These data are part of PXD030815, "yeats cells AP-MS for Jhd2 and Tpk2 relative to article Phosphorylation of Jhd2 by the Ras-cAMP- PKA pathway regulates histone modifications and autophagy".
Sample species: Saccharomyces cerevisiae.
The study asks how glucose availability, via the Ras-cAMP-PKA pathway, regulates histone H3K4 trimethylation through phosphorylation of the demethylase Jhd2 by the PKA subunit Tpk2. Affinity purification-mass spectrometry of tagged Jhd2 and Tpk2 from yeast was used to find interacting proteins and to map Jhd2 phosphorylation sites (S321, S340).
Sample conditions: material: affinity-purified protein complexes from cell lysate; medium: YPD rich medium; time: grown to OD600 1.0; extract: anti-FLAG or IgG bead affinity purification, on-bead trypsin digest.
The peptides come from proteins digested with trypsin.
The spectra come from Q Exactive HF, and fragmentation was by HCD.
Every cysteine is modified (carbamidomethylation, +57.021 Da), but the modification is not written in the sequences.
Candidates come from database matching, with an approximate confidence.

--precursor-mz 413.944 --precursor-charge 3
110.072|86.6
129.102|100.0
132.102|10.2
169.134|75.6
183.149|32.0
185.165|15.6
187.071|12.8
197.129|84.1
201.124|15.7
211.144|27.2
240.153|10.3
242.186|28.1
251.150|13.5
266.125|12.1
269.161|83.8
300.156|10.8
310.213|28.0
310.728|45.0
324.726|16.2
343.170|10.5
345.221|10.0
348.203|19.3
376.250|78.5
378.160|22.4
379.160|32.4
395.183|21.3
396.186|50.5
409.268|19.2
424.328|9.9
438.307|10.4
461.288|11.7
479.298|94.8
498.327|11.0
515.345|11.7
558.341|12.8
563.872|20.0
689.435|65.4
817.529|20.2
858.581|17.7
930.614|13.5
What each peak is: y1 = 132.10; y2 = 269.16; y4 = 479.30; y4++ = 240.15; y6 = 689.44; y6++ = 345.22; y7 = 817.53; y7++ = 409.27; y8 = 930.61; y9++ = 515.35; y10++ = 563.87; y10+++ = 376.25; b2 = 211.14; b3 = 310.21; b6++ = 324.73; b8 = 858.58; y2-H2O = 251.15; y4-H2O = 461.29; a2 = 183.15; int(PV-CO) = 169.13; int(PV) = 197.13; int(IK) = 242.19; int(PLH) = 348.20; int(PVIK) = 438.31; int(PLPLH) = 558.34; immonium H = 110.07
Proposed peptide: LPVIKPLPLHL, firm, 99%
Mods: none
Theoretical neutral mass: 1238.8115 Da
Explained intensity: 71%
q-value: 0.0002
Protein match: C-1-tetrahydrofolate synthase, mitochondrial (MIS1, P09440)
Peptide ends: one end was not made by the enzyme